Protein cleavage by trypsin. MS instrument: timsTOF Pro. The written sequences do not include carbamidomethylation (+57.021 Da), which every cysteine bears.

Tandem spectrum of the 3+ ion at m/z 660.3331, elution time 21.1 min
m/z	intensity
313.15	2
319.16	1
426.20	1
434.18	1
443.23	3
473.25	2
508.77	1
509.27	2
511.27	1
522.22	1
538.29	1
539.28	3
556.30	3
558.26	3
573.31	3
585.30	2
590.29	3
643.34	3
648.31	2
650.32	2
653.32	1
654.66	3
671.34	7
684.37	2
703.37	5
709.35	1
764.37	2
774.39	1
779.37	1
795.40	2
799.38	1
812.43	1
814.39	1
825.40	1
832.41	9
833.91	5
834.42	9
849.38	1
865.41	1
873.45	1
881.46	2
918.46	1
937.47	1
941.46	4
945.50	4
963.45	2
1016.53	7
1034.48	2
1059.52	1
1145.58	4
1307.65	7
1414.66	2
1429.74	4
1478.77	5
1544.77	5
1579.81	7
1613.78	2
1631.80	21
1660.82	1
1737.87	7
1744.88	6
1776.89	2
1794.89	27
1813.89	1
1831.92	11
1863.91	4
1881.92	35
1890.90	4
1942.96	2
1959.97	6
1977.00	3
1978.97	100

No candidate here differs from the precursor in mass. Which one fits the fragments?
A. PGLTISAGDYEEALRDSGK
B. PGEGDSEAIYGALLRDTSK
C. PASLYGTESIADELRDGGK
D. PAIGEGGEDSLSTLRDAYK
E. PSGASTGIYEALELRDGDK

Option E: PSGASTGIYEALELRDGDK. The b and y ions that match come to 3 for A, 2 for B, 2 for C, 2 for D and 22 for E.

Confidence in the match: near certain
Peak labels:
* 313.15 = b4
* 319.16 = y3
* 473.25 = y8²⁺
* 508.77 = y9²⁺
* 558.26 = b7
* 590.29 = y5
* 653.32 = b8-H2O
* 654.66 = precursor-NH3³⁺
* 671.34 = b8
* 703.37 = y6
* 825.40 = y15-NH3²⁺
* 832.41 = y7
* 833.91 = y15²⁺
* 834.42 = y15²⁺ 13C
* 941.46 = y18²⁺
* 945.50 = y8
* 963.45 = b10
* 1016.53 = y9
* 1034.48 = b11
* 1145.58 = y10
* 1478.77 = y13
* 1579.81 = y14
* 1660.82 = b16
* 1737.87 = y16
* 1776.89 = y17-H2O
* 1794.89 = y17
* 1863.91 = y18-H2O
* 1881.92 = y18
* 1978.97 = precursor